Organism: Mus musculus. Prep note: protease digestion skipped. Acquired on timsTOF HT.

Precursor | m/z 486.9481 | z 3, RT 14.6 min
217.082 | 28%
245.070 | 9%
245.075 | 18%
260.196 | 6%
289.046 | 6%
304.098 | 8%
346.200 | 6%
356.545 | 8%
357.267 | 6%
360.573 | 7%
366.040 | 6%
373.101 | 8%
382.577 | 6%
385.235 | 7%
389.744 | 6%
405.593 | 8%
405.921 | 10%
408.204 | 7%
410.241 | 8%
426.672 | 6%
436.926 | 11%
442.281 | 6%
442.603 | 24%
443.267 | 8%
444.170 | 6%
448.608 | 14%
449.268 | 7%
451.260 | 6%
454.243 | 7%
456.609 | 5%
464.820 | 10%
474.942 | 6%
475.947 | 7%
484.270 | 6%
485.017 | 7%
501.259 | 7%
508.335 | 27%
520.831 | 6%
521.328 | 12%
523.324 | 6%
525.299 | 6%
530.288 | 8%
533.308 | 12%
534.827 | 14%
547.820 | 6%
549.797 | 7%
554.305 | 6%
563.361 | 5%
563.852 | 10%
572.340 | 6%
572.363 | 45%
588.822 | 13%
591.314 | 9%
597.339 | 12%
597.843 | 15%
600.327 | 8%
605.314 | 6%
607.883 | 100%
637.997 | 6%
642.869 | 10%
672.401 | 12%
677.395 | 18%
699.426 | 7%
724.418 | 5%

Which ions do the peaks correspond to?
y2: 260.196
y8++: 464.820
y9++: 508.335
y10++: 572.363
y11++: 607.883
y11+++: 405.593
y12++: 672.401
b2: 245.075
b4: 444.170
b7++: 408.204
b10++: 549.797
b11++: 600.327
y10-H2O++: 563.361
y10-NH3++: 563.852
b11-H2O++: 591.314
a2: 217.082

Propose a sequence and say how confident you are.
DEAQSKRGILTLK (prob. 0.99)